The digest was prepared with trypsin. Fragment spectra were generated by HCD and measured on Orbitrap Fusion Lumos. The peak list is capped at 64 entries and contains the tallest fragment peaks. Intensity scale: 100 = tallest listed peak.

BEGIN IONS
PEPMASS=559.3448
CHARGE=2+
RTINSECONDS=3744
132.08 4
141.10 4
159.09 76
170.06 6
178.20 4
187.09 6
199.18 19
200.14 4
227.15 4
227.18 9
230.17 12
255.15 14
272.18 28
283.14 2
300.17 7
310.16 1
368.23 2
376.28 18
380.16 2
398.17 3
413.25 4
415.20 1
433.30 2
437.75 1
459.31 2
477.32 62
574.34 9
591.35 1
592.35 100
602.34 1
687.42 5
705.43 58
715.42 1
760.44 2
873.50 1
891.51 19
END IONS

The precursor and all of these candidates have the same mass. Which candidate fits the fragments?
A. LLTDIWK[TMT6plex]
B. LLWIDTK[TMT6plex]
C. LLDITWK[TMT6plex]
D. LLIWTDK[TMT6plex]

LLWIDTK[TMT6plex] (B). Per candidate, the matched b and y ions number 3 for A, 7 for B, 3 for C and 4 for D.

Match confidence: 0.99
Explained peaks:
ion	m/z
immonium W	159.09
a2+	199.18
b2+	227.18
whole tag	230.17
internal-LW-CO	272.18
internal-LW	300.17
y1+	376.28
b3+	413.25
internal-WID	415.20
y5-NH3++	437.75
y2-H2O+	459.31
y2+	477.32
y3-H2O+	574.34
y3+	592.35
y4-H2O+	687.42
y4+	705.43
y5-H2O+	873.50
y5+	891.51